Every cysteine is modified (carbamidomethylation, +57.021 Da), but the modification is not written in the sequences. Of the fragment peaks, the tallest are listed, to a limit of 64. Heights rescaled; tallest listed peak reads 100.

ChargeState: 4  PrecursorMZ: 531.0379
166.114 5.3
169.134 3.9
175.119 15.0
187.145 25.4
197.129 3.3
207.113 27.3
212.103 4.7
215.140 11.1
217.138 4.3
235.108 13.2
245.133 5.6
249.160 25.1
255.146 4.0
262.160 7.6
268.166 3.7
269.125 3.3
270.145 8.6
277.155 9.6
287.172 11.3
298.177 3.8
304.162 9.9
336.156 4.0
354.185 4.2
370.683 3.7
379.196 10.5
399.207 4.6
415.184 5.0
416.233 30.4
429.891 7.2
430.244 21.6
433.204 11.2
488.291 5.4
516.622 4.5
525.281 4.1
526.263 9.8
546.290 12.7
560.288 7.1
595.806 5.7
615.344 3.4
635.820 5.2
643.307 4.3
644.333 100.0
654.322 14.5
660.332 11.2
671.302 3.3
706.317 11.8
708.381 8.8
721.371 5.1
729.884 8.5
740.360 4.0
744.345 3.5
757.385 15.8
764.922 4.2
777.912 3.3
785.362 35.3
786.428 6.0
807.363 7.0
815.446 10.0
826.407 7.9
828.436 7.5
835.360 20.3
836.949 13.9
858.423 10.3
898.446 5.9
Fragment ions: 175.119 is y1 +R, 430.244 is y4 +ASP, 826.407 is y8, 560.288 is y10 2+ +HR, 595.806 is y11 2+ +A, 644.333 is y12 2+ +P, 429.891 is y12 3+, 729.884 is y13 2+ +K(+43.01), 786.428 is y14 2+ +L, 836.949 is y15 2+ +T, 235.108 is b2 +YA, 336.156 is b3 +T, 255.146 is y2-NH3, 635.820 is y12-NH3 2+, 721.371 is y13-NH3 2+, 777.912 is y14-NH3 2+, 828.436 is y15-NH3 2+, 207.113 is a2
Putative IDs:
1. YATLTLK(+43.01)PAHRPSPDASPR, probability 85%
2. anything else, probability 15%
Modifications: carbamylation on K7; Precursor mass error: +4.6 ppm; Bonds covered: 11 of 18; From protein: DUF1015 domain-containing protein (NITINOP_3382, A0A0S4KVC5); Residues: 331-349; Organism: Candidatus Nitrospira; Precursor neutral mass: 2120.122 Da

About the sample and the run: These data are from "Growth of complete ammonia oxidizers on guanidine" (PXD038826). Sample source (organism): Candidatus Nitrospira inopinata. Digestion of the proteins employed trypsin. Spectra were acquired by HCD fragmentation; the instrument was Q Exactive HF.